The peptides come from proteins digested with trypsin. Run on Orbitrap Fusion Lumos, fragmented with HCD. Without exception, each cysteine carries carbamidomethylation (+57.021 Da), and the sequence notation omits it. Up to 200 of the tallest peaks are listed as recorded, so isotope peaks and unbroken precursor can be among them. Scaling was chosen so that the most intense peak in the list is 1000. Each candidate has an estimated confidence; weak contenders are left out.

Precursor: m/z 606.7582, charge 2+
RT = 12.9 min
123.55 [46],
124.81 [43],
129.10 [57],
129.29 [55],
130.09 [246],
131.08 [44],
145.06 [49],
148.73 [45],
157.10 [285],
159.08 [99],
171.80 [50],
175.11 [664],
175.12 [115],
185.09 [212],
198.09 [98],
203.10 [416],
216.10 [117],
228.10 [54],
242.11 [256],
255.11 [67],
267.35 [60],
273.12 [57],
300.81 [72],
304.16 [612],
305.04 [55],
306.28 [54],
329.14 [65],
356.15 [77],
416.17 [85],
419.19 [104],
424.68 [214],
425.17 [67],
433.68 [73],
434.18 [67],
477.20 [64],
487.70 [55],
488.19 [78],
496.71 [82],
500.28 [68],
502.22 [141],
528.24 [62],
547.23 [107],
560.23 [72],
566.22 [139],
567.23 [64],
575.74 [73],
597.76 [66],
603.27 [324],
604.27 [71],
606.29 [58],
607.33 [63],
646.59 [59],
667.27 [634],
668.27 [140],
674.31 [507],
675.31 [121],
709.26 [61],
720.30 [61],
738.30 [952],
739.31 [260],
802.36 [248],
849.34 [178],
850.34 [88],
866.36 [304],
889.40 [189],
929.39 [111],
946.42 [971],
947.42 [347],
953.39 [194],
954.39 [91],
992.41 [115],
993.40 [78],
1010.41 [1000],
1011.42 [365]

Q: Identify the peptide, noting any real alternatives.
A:
  TTGSQATM(+15.99)DER, 0.99

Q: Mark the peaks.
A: 1010.41 y9 | 946.42 y9-CH4SO | 738.30 y6 | 175.11 a2 | 667.27 y5 | 304.16 y2 | 674.31 y6-CH4SO | 203.10 b2 | 1011.42 y9 13C | 947.42 y9-CH4SO 13C | 603.27 y5-CH4SO | 866.36 y7 | 739.31 y6 13C | 242.11 b3-H2O | 802.36 y7-CH4SO | 424.68 y7-H2O 2+ | 185.09 b2-H2O | 953.39 y8 | 889.40 y8-CH4SO | 849.34 y7-NH3 | 502.22 y4-CH4SO | 668.27 y5 13C | 566.22 y4 | 675.31 y6-CH4SO 13C | 216.10 int. SQ | 175.12 y1 | 547.23 y10-H2O 2+ | 419.19 y3 | 159.08 int. TG | 198.09 int. SQ-H2O | 954.39 y8 13C | 850.34 y7-NH3 13C | 496.71 y9-H2O 2+ | 433.68 y7 2+ | 604.27 y5-CH4SO 13C | 434.18 y7 2+ 13C | 425.17 y7-NH3 2+ | 255.11 int. GSQ-H2O | 597.76 p-H2O 2+ | 329.14 b4-H2O | 477.20 y8 2+ | 528.24 b6-H2O | 720.30 y6-H2O | 273.12 int. GSQ | 145.06 int. GS | 131.08 int. TG-CO